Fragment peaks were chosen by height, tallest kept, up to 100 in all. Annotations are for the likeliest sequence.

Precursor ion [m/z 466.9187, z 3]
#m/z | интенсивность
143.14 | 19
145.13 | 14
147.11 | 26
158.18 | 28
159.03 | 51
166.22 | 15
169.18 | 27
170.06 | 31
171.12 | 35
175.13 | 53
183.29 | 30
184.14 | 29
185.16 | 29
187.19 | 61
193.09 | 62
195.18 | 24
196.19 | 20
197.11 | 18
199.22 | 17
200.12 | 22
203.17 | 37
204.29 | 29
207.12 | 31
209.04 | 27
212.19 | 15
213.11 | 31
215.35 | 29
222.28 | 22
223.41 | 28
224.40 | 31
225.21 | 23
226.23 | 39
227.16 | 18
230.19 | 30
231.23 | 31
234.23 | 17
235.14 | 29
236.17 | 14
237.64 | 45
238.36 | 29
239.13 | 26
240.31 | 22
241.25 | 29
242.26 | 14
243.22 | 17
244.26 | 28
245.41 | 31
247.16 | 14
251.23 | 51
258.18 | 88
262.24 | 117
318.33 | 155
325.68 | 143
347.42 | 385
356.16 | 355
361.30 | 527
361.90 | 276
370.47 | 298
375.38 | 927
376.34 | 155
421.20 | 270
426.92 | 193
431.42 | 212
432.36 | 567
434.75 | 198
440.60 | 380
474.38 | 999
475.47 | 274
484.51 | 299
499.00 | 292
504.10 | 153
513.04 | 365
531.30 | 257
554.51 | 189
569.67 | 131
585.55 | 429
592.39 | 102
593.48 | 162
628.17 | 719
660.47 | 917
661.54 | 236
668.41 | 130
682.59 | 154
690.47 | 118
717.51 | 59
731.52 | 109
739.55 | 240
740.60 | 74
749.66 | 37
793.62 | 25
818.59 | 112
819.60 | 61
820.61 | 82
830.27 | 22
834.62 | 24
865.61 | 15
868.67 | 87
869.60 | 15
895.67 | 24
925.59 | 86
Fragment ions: no ion series assigned
Peptide call: unassigned

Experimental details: Organism(s): Homo sapiens. BioID proximity biotinylation was used to map the in-cell neighbours of the invadopodia protein Tks5 in MDA-MB-231 breast cancer cells seeded on gelatin. Biotinylated proteins captured from cells expressing full-length Tks5-BirA*, PX-domain-deleted Tks5-BirA* (short form, not localized to invadopodia) or BirA* alone were compared by label-free quantification, with biological duplicates each injected three times. Sample conditions: strain: MDA-MB-231; material: cells; extract: avidin pulldown of biotinylated proteins. Protein digestion was performed with trypsin. Instrument used: LTQ Orbitrap Velos. Fragment masses are of low resolution, good to about 0.5 m/z.